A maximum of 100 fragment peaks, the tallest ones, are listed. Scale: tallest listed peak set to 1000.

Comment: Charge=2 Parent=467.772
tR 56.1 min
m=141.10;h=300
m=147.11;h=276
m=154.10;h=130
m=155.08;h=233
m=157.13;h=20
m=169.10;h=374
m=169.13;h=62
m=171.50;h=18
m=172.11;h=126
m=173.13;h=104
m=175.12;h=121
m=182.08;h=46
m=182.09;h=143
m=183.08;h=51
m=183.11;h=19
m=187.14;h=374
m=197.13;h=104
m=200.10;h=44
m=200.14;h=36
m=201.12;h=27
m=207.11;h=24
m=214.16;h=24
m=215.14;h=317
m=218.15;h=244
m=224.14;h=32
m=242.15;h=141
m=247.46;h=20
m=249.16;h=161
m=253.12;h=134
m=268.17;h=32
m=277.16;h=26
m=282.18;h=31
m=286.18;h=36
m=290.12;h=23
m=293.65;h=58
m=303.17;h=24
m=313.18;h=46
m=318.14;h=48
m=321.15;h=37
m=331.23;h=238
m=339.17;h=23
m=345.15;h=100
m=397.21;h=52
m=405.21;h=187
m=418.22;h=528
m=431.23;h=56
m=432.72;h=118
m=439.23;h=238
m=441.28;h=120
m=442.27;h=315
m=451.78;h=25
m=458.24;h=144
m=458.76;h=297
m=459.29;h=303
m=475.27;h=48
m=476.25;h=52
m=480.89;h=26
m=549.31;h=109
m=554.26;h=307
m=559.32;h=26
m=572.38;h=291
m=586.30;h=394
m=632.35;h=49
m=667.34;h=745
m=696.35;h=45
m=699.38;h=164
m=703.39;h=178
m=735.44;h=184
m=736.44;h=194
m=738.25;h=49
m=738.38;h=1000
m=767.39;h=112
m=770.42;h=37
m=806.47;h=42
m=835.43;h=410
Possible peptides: {"QAYIQLAK": 0.99}
Modifications: none; Molecular formula: C43H71N11O12; Theoretical neutral mass: 933.5284 Da; Share of listed intensity explained: 34%; From protein: Transcription factor A, mitochondrial (Tfam, Q91ZW1); Protein positions: 197-204; Order not fixed by the main ion series: none
Fragment annotation: 586.30 is b(5)-H2O; 442.27 is y(4)-NH3; 459.29 is y(4); 458.76 is parent-H2O 2+; 572.38 is y(5); 147.11 is y(1); 218.15 is y(2); 331.23 is y(3); 405.21 is internal-YIQ; 735.44 is y(6); 699.38 is b(6)-H2O; 458.24 is b(4)-H2O; 182.09 is b(2)-H2O; 172.11 is a(2); 441.28 is y(4)-H2O; 345.15 is b(3)-H2O; 476.25 is b(4); 183.08 is b(2)-NH3; 313.18 is internal-QLA; 200.10 is b(2); 806.47 is y(7); 770.42 is b(7)-H2O; 200.14 is y(2)-H2O; 201.12 is y(2)-NH3
Probable second peptide in the scan: VPALDTYR (2+, m/z 467.75): 175.12 is y(1); 197.13 is b(2); 268.17 is b(3); 439.23 is y(3); 554.26 is y(4); 667.34 is y(5); 738.38 is y(6); 835.43 is y(7)

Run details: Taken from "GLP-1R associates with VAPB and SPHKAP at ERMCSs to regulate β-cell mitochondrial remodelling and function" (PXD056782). Sample from Rattus norvegicus. Conditions of this sample: material: beta cell line (insulinoma cells); extract: anti-FLAG co-immunoprecipitate, on-bead tryptic digest. Proteins were proteolysed with trypsin. MS2 spectra: HCD, acquired on Q Exactive.